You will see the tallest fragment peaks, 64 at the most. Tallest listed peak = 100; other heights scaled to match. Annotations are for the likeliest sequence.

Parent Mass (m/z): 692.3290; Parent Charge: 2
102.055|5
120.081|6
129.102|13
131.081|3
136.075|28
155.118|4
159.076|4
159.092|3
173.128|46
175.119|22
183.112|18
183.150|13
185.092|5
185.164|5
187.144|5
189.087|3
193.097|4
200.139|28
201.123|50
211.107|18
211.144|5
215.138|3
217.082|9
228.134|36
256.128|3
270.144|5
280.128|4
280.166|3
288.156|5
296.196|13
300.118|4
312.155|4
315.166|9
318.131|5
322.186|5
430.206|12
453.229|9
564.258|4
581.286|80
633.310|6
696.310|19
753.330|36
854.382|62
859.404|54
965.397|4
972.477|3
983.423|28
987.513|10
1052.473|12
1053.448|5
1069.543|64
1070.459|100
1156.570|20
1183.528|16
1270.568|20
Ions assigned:
m/z 175.119: y1 +R
m/z 322.186: y2 +F
m/z 453.229: y3 +M
m/z 581.286: y4 +Q
m/z 696.310: y5 +N(+0.98)
m/z 753.330: y6 +G
m/z 854.382: y7 +T
m/z 983.423: y8 +E
m/z 1070.459: y9 +S
m/z 1183.528: y10 +I
m/z 1270.568: y11 +S
m/z 201.123: b2 +IS
m/z 564.258: y4-NH3
m/z 183.112: b2-H2O
m/z 296.196: b3-H2O
m/z 173.128: a2
m/z 131.081: int TG-CO
m/z 159.076: int TG
m/z 189.087: int SE-CO
m/z 217.082: int SE
m/z 270.144: int SIS-H2O
m/z 288.156: int SIS
m/z 300.118: int SET-H2O
m/z 318.131: int SET
m/z 102.055: E immonium
m/z 120.081: F immonium
Best match: ISISETGN(+0.98)QMFR - 98%
Modified residues: deamidation on N8
Theoretical neutral mass: 1382.6500 Da
Error: -4.7 ppm
Matched intensity: 60%
Backbone bonds with an ion: 11 of 11
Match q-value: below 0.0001
Species: Streptococcus mutans

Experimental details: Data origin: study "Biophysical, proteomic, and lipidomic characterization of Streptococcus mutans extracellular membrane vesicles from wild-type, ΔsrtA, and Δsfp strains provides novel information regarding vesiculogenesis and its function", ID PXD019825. The sample was sourced from Streptococcus mutans serotype C. Sample details: material: cytoplasmic membrane; medium: Terleckyj defined medium; genotype: srtA deletion. Digestion: trypsin. Spectra from Q Exactive HF.